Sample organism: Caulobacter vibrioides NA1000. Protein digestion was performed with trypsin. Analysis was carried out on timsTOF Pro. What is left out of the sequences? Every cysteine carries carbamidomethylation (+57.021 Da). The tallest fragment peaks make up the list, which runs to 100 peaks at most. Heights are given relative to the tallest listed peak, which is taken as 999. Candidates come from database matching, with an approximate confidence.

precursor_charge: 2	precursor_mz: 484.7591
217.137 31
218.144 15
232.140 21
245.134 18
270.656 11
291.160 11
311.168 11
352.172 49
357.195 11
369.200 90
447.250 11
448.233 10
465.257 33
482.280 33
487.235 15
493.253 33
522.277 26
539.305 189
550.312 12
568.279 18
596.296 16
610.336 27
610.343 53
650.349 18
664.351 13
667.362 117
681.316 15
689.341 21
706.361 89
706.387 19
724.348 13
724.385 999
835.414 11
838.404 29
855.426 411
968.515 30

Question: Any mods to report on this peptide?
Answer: The answer is no.

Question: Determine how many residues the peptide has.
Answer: The peptide is 10 residues long.

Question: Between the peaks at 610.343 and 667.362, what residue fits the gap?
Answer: A residue mass of 57.021, that of glycine (G), matches the observed gap of 57.019.

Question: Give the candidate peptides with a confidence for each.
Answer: IMGGAGLHGR (prob. 99%)

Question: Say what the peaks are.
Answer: 217.137 (a2), 232.140 (y2), 245.134 (b2), 352.172 (y3-NH3), 369.200 (y3), 465.257 (y4-NH3), 482.280 (y4), 487.235 (b6), 522.277 (y5-NH3), 539.305 (y5), 610.343 (y6), 667.362 (y7), 724.385 (y8), 838.404 (y9-NH3), 855.426 (y9), 968.515 (precursor)

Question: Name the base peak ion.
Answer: m/z 724.385 represents y8, namely the last 8 residues (GGAGLHGR), charge 1+.

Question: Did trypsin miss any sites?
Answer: No missed sites.

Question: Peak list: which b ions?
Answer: b2 and b6.